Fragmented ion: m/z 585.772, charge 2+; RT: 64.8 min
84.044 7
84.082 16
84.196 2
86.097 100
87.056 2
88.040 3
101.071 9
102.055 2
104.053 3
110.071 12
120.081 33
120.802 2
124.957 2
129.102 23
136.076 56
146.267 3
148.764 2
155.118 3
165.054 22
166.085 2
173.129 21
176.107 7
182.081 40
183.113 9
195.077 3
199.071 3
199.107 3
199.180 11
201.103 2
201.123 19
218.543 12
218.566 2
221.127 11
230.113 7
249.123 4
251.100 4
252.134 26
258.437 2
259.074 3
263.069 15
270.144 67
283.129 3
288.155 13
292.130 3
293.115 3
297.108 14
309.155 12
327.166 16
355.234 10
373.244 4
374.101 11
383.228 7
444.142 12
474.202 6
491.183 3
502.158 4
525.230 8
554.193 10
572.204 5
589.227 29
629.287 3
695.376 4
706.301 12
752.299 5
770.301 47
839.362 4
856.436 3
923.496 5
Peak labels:
182.081 → y1
297.108 → y2
444.142 → y3
572.204 → y4
770.301 → y6
201.123 → b2
288.155 → b3
554.193 → y4-18
706.301 → y6-64
752.299 → y6-18
183.113 → b2-18
270.144 → b3-18
383.228 → b4-18
173.129 → a2
199.107 → internal-PT
230.113 → internal-TQ
263.069 → internal-M(ox)D
309.155 → internal-PTQ-18
327.166 → internal-PTQ
474.202 → internal-PTQM(ox)
589.227 → internal-PTQM(ox)D
84.044 → Imm-Q-17
86.097 → Imm-L/I
88.040 → Imm-D
101.071 → Imm-Q
104.053 → Imm-M
136.076 → Imm-Y
Proposed sequence: LSSLPTQM(ox)DY
Conf.: 0.99
Other contenders: none found
Calculated monoisotopic mass: 1169.5274 Da
From protein: Signal peptidase complex subunit 1 (SPCS1, Q9Y6A9)
Location: 72-81

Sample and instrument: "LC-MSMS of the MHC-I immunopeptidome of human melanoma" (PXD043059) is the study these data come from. The sample comes from Homo sapiens. Experimental condition: extract: MHC class I immunoprecipitated peptides. Which protease was used? None; the peptides were measured undigested. The mass spectrometer was orbitrap.